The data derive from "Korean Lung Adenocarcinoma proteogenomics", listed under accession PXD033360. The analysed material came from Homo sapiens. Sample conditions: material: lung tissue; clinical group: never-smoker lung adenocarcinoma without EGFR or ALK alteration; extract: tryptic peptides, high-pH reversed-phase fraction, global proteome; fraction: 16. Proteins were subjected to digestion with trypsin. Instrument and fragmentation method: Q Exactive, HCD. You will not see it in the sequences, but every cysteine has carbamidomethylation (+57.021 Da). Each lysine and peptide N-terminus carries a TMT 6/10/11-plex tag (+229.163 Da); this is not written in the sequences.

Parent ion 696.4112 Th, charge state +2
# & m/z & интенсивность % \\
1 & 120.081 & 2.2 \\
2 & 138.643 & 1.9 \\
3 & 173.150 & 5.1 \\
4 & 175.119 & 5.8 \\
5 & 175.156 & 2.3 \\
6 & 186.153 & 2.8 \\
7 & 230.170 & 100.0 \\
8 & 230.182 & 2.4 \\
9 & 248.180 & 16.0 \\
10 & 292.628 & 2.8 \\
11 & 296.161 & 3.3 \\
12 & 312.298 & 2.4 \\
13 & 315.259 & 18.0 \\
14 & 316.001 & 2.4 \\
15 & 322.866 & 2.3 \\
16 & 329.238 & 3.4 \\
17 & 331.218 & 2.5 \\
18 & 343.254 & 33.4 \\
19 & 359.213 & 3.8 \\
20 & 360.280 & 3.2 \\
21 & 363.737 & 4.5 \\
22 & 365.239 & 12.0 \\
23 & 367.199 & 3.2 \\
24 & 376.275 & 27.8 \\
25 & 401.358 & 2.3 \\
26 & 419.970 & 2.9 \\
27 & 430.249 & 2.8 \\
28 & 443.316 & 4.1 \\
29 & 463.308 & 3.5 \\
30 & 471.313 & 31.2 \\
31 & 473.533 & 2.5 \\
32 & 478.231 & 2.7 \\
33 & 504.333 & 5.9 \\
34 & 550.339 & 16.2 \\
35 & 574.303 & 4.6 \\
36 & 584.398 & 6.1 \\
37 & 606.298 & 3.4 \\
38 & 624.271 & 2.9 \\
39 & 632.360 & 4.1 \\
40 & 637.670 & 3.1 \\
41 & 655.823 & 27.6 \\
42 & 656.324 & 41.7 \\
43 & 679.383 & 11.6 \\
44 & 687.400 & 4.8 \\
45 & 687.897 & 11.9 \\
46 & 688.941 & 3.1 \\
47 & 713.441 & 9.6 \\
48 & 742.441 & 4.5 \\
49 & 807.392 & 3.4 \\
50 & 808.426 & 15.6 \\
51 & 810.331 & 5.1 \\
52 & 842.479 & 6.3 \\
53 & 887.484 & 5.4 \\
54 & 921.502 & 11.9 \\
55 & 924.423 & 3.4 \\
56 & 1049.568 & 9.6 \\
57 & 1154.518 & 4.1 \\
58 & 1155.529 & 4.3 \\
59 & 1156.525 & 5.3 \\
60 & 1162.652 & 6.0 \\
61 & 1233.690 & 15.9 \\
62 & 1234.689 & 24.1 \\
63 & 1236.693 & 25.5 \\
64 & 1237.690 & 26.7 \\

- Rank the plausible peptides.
  LQIEESSK, probability 0.99

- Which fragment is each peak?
  m/z 376.275: y1
m/z 463.308: y2
m/z 550.339: y3
m/z 679.383: y4
m/z 808.426: y5
m/z 921.502: y6
m/z 1049.568: y7
m/z 343.254: b1
m/z 471.313: b2
m/z 584.398: b3
m/z 713.441: b4
m/z 842.479: b5
m/z 315.259: a1
m/z 443.316: a2
m/z 687.400: p-H2O^2+
m/z 687.897: p-NH3^2+
m/z 230.170: cleaved tag

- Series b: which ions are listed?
  b1, b2, b3, b4 and b5.

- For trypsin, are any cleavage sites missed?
  Zero.

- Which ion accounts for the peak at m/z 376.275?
  The ion y1 gives the peak at m/z 376.275; it corresponds to the last residue (K), charge 1+.

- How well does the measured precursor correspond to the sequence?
  Error in ppm: +0.4 (calculated m/z 696.4109).